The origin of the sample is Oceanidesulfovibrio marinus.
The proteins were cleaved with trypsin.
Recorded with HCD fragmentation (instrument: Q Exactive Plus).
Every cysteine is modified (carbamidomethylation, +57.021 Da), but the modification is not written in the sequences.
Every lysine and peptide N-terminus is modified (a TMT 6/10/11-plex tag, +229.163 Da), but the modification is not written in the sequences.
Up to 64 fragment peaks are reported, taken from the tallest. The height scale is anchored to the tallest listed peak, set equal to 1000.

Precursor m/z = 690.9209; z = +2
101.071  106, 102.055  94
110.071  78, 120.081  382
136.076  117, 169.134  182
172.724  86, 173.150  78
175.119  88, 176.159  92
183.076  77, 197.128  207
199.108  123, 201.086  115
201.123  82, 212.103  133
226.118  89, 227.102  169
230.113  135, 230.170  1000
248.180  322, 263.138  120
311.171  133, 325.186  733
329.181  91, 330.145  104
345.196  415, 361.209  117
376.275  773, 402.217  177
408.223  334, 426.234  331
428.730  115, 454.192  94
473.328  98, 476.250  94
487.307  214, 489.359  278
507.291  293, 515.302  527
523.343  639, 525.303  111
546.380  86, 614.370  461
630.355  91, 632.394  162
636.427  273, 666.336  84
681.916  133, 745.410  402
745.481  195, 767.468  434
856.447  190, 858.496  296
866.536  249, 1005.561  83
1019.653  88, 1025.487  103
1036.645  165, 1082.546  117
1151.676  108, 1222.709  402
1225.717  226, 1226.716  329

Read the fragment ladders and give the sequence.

The precursor ion (m/z 690.9209, charge 2+) has a neutral mass of 1379.827 Da.

Here is the y series, read from the C-terminus and starting from water plus a proton (19.018):
y1 376.275: +357.257 = K(+229.16)
y2 523.343: +147.068 = F
y3 636.427: +113.084 = L/I
y4 767.468: +131.041 = M
y5 866.536: +99.068 = V
y7 1036.645: +170.109 = tentatively A + V, or G + L/I, order unknown
Whole peptide (MH+) minus the last y ion: 344.19 = maybe D, after taking off the terminal +229.16

b-ion ladder, read starting at the N-terminus, from a single proton (1.007):
b1 345.196: +344.189 = maybe D, after taking off the terminal +229.16
b2 402.217: +57.021 = G
b3 515.302: +113.085 = L/I
b4 614.370: +99.068 = V
b5 745.410: +131.040 = M
b6 858.496: +113.086 = L/I
b7 1005.561: +147.065 = F
From the last b ion to the whole peptide (MH+ - H2O): 357.26 = K(+229.16)

That gives [344.189]GLVMLFK; these steps do not settle the rest. Each L may be isoleucine.

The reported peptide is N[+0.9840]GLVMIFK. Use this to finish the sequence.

344.189 Da is [+229.1629]-N[+0.9840], whose residues add up to 344.190.
Whole peptide: calculated 1379.825 Da, measured 1379.827.

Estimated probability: 99%
Assigned peaks: immonium F 120.081, intact tag 230.170, b1 345.196, y1 376.275, b2 402.217, a3 487.307, b3 515.302, y2 523.343, b4 614.370, y3 636.427, p-H2O++ 681.916, b5 745.410, y4 767.468, b6 858.496, y5 866.536, b7 1005.561, y7 1036.645